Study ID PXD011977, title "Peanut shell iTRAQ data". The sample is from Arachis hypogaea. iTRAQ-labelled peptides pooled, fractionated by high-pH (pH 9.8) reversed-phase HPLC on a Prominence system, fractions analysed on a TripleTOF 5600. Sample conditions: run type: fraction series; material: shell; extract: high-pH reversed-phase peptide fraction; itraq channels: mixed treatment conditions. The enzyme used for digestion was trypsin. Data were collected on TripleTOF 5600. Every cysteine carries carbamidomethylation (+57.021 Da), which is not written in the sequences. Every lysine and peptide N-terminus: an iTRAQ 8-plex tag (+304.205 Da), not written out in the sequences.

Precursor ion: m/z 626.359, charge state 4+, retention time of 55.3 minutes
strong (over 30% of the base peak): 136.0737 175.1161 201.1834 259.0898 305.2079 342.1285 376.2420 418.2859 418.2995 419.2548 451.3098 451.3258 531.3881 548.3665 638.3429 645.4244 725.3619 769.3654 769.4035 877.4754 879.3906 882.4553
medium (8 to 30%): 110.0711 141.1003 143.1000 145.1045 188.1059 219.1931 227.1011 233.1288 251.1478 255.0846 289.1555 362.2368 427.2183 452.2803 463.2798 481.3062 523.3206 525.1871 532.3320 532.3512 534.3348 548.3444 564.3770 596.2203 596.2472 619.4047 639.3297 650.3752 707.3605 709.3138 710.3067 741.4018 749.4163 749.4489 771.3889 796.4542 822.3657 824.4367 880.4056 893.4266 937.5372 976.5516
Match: ILQQVSVPEDLVQVQAYLR, 0.65; something unlisted, 0.35
Measured neutral mass: 2501.407 Da
Marked peaks:
b1: 418.30
Y immonium: 136.07
whole tag: 305.21
y1: 175.12
b2: 531.39
y7: 877.48
y12-17^2+: 707.36
y8: 976.55
y6: 749.42
Apparently also in the isolation window: AFDMILGISMSDNR, charge 3, m/z 625.32; its peaks: b3 638.34, y7 822.37, y8 879.39, b5 882.46